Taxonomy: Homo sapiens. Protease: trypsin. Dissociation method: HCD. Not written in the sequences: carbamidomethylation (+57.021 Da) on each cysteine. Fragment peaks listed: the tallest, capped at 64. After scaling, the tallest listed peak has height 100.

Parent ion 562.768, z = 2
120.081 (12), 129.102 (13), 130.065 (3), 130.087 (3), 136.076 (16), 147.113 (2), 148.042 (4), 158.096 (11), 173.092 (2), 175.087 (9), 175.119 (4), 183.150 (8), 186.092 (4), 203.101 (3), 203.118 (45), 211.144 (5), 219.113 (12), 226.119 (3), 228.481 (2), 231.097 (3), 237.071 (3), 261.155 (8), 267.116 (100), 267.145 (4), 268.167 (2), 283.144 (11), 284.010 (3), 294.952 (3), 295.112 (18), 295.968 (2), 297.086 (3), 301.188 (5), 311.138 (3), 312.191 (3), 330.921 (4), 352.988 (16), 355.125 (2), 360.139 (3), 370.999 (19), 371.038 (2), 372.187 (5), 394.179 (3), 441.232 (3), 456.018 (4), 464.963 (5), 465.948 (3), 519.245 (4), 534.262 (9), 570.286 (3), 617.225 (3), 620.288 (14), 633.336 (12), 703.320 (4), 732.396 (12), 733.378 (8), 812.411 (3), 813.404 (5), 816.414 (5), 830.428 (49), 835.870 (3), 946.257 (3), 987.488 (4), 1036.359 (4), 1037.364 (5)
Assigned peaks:
a2	267.116
y7	830.428
b2	295.112
y5	620.288
y1-H2O	129.102
imm. F	120.081
int(PL-CO)	183.150
y2	261.155
y6	733.378
y3-H2O	372.187
y7-NH3	813.404
int(PL)	211.144
y4	519.245
y7-H2O	812.411
int(TEE)	360.139
int(PLTE)	441.232
int(TE-CO)	203.101
y1-NH3	130.087
int(PLT)	312.191
int(TE)	231.097
y1	147.113
Top hit: M[+15.9949]FPLTEENK
Estimated confidence: 99%
Not ruled out: n/a
PTMs: oxidation on M1; Chemical formula: C49H77N11O17S; Theoretical neutral mass: 1123.5220 Da; Explained intensity: 49%; Bond coverage: 6 of 8; Precursor neutral mass: 1123.521 Da; Order not shown by the fragments: M1-F2